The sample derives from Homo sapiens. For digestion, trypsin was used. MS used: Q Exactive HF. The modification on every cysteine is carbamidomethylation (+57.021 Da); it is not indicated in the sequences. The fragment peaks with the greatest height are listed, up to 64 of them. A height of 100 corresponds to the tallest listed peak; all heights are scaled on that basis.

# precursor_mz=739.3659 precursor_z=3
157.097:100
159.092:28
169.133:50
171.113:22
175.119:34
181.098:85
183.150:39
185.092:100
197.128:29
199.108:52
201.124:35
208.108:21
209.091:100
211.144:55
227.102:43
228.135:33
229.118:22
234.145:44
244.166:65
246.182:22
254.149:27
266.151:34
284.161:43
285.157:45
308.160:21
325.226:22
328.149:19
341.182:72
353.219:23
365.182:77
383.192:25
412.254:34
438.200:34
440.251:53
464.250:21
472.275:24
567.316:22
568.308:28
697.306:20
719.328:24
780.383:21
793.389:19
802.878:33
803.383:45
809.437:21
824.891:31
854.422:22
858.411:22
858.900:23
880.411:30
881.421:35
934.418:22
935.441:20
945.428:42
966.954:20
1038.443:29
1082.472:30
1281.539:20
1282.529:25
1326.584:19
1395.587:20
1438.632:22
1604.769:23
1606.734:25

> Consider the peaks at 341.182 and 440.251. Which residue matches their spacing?
Gap of 99.069 observed, consistent with residue mass 99.068 for valine (V).

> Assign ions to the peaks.
157.097 a2+, 185.092 b2+, 234.145 y2+, 254.149 PVG internal, 266.151 b3-H2O+, 284.161 b3+, 285.157 GVQ internal, 341.182 b4+, 353.219 PVGV internal, 412.254 a5+, 438.200 y4+, 440.251 b5+, 567.316 PILNE internal, 568.308 b6+, 697.306 y6+, 824.891 y14++, 880.411 y15-NH3++, 881.421 b16-NH3++, 945.428 y8+, 966.954 y17++, 1082.472 y9+, 1438.632 y12+

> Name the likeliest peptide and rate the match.
SPVGVQPILNEHTFCVGM(+15.99)SK, very high

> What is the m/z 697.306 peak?
That peak, m/z 697.306, is y6+: the last 6 residues (CVGMSK), charge 1+.

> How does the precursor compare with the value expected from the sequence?
The error is -0.3 ppm, given a calculated m/z of 739.3661.